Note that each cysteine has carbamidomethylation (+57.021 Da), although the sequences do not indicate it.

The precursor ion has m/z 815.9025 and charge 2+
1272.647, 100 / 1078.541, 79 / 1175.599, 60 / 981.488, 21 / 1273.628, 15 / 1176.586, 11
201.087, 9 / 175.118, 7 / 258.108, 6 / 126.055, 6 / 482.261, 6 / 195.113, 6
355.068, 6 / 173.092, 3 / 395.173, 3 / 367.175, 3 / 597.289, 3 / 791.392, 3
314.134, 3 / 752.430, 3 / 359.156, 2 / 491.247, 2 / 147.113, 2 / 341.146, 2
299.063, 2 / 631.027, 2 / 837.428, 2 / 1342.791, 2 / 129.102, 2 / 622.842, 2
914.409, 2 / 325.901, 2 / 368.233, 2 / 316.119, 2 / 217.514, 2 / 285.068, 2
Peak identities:
mz,ion
147.113,y1+ +K
482.261,y4+ +STF
597.289,y5+ +D
981.488,y9+
491.247,y9++
1078.541,y10+ +P
1175.599,y11+ +P
1272.647,y12+ +P
201.087,b2+ +AE
258.108,b3+ +G
359.156,b4+ +T
129.102,y1-H2O+
341.146,b4-H2O+
173.092,a2+
195.113,internal-PP
Sequence: AEGTPPPPSLSDSTFK, probability 99%
Mods: none; Error: +1.1 ppm; Matched intensity: 79%; Cleavages seen: 9 of 15; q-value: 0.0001; Organism: Trichoplusia ni; Measured neutral mass: 1629.790 Da

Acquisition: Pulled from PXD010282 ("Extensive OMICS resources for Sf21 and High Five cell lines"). The study's record names Spodoptera frugiperda and Trichoplusia ni. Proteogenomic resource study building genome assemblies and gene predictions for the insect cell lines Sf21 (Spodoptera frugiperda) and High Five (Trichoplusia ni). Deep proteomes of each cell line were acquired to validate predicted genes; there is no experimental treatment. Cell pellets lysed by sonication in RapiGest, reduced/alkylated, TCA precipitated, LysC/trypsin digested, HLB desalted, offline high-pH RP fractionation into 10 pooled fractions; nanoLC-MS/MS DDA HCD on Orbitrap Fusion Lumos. Experimental condition: strain: High Five; material: cells; extract: tryptic peptides, high pH reversed-phase prefractionated; method: MaxQuant Andromeda peak list, HCD FTMS. The protease here was trypsin. The peak lists were processed by MaxQuant, which moves fragments of known charge to their 1+ m/z.